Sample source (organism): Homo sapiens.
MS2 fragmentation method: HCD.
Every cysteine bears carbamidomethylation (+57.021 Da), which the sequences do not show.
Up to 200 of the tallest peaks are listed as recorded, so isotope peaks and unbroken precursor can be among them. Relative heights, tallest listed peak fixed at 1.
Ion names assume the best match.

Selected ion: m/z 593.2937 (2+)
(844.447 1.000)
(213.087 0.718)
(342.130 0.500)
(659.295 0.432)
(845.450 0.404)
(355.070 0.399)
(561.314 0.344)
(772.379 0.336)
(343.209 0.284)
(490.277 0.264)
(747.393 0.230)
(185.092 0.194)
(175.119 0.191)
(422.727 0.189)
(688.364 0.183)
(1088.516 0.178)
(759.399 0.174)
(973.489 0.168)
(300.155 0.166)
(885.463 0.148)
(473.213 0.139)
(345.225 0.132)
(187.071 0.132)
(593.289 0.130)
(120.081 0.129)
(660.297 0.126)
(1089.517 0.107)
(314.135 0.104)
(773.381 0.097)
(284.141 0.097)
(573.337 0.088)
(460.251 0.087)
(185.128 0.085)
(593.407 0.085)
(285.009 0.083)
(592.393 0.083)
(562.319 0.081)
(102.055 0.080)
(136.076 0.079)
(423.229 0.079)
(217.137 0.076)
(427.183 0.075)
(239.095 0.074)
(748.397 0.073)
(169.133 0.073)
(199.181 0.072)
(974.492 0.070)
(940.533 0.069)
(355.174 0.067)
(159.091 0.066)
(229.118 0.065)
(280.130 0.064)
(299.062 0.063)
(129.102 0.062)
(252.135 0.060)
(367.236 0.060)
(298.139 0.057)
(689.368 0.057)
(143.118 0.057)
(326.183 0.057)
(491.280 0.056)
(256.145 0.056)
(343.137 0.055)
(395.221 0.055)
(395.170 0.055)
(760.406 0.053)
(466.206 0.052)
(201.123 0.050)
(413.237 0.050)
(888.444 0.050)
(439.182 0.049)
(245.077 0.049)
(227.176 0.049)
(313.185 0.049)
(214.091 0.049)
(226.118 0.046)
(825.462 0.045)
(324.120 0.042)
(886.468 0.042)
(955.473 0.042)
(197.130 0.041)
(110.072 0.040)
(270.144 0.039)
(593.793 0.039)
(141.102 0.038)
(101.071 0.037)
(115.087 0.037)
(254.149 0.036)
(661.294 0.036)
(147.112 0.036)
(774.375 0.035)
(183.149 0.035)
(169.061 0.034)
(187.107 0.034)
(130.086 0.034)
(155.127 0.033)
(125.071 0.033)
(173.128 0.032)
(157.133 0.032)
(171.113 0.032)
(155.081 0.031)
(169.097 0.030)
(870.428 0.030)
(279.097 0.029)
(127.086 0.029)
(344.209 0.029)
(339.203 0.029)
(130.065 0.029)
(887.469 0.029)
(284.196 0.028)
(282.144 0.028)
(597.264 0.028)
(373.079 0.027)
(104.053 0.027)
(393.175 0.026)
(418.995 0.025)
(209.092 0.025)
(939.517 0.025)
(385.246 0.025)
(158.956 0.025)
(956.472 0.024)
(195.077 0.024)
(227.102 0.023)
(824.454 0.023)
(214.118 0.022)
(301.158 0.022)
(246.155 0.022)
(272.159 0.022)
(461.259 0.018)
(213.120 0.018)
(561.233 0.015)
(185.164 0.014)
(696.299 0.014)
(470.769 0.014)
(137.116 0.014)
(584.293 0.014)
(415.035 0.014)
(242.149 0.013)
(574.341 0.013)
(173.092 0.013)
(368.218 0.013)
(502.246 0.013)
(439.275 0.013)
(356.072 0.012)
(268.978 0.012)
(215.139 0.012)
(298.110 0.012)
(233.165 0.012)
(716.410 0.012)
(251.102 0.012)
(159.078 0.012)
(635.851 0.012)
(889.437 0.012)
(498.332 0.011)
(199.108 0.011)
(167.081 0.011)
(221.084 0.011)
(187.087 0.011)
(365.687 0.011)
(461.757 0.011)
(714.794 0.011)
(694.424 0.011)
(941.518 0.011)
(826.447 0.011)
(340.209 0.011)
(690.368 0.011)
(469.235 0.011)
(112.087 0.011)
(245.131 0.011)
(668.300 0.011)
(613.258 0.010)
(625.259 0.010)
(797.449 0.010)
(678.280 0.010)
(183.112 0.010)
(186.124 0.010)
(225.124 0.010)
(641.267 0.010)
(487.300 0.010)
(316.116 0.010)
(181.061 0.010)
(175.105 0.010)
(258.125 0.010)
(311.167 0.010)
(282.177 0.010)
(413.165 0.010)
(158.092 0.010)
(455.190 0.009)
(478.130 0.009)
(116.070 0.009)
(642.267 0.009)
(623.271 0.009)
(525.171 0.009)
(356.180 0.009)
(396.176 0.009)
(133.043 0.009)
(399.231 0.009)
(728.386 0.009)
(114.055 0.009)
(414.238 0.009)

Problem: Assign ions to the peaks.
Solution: y1 175.119; y2 246.155; y3 343.209; y4 490.277; y5 561.314; y6 747.393; y7 844.447; y7^2 422.727; y8 973.489; y9 1088.516; b2 213.087; b3 342.130; b4 439.182; b5 625.259; b6 696.299; y1-NH3 158.092; y3-NH3 326.183; y6-NH3^2 365.687; y8-H2O 955.473; b2-H2O 195.077; b3-H2O 324.120; a2 185.092; a3 314.135; a5 597.264; a6 668.300; p^2 593.289; internal PA-CO 141.102; internal PA 169.097; internal EP-CO 199.108; internal EP-H2O 209.092; internal EP 227.102; internal DE 245.077; internal PW-CO 256.145; internal WA 258.125; internal PW 284.141; internal PWA 355.174; internal PWAF 502.246; immonium E 102.055; immonium R-NH3 112.087; immonium F 120.081; immonium W 159.091; b2 isotope 214.091; y3 isotope 344.209; internal PWA isotope 356.180; y7^2 isotope 423.229; y4 isotope 491.280; y5 isotope 562.319; p^2 isotope 593.793; y6 isotope 748.397; y7 isotope 845.450; y8-H2O isotope 956.472; y8 isotope 974.492; y9 isotope 1089.517

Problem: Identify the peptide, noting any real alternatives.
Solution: PDEPWAFPAR (prob. 90%)